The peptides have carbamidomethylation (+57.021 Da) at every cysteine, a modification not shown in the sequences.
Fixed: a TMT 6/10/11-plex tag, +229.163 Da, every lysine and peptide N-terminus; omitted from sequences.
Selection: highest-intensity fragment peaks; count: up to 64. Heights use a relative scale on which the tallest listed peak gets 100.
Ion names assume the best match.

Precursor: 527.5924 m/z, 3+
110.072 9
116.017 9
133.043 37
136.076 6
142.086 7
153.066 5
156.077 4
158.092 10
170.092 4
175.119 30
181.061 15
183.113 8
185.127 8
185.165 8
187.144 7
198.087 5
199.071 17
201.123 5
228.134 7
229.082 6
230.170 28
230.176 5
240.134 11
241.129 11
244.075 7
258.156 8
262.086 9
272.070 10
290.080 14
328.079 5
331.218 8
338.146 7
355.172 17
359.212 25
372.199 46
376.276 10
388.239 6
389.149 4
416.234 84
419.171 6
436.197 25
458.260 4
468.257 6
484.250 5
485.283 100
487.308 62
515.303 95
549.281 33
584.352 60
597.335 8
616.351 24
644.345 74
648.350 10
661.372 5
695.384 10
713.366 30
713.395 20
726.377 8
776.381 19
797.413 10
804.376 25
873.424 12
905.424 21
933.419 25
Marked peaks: immonium C(cam) 133.043, y_2-NH3(2+) 153.066, y_1-NH3 158.092, y_1 175.119, int(IN) 228.134, cleaved tag 230.170, y_2-CH4SO 258.156, int(NM(ox)) 262.086, int(EC-H2O) 272.070, int(EC) 290.080, a_1 331.218, b_1 359.212, y_3-CH4SO 372.199, a_2 388.239, int(VEC) 389.149, b_2 416.234, y_3-NH3 419.171, y_3 436.197, y_4-CH4SO 485.283, a_3 487.308, b_3 515.303, y_4 549.281, y_5-CH4SO 584.352, a_4 616.351, b_4 644.345, y_5 648.350, y_6-CH4SO 713.395, a_5 776.381, b_5 804.376, y_7-CH4SO 873.424, a_6 905.424, b_6 933.419
Candidate: EGVECEVINM(ox)R
Conf.: 99%
PTMs: oxidation on M10 | Chemical formula: C61[13C]4H110N17[15N]O23S2 | Calculated monoisotopic mass: 1579.7537 Da | Precursor mass error: +1.0 ppm | Explained intensity: 77% | Bonds covered: 9 of 10 | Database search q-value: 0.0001 | Organism: Homo sapiens | Order not fixed by the main ion series: N9-M10

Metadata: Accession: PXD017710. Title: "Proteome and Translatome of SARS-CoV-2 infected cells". Sample organism: Homo sapiens. Human cells were infected with SARS-CoV-2 and their proteome and translatome were profiled at 2, 6, 10 and 24 hours after infection. Samples were multiplexed with TMT labelling, with a bridge channel of control sample, and the pooled multiplex was fractionated by high-pH reversed-phase chromatography. Proteolytic enzyme: trypsin. Instrument and fragmentation method: Q Exactive HF, HCD.